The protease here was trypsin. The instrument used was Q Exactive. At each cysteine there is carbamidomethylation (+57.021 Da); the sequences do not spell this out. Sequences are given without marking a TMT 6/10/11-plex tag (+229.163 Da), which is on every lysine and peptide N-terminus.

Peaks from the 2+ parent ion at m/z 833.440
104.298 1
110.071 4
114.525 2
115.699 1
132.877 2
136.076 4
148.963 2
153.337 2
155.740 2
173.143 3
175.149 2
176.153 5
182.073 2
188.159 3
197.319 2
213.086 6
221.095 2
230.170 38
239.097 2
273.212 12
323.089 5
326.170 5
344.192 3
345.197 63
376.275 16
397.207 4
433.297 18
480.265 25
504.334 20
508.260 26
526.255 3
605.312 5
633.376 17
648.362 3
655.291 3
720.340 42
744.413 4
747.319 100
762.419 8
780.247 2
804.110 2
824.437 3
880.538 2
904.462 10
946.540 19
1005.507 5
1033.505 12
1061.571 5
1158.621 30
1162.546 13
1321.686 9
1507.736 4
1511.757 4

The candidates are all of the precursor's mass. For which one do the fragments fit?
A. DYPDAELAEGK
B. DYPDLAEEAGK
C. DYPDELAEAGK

Best fit: B

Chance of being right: 0.99
Peak assignments:
y(1) 376.275
y(2) 433.297
y(3) 504.334
y(4) 633.376
y(5) 762.419
y(7) 946.540
y(8) 1061.571
y(9) 1158.621
y(10) 1321.686
b(1) 345.197
b(2) 508.260
b(3) 605.312
b(4) 720.340
b(6) 904.462
b(7) 1033.505
b(8) 1162.546
y(5)-H2O 744.413
a(2) 480.265
a(7) 1005.507
p-H2O++ 824.437
int. PD 213.086
int. PDL 326.170
int. PDLA 397.207
int. PDLAE 526.255
int. PDLAEE 655.291
imm(Y) 136.076
tag ion 230.170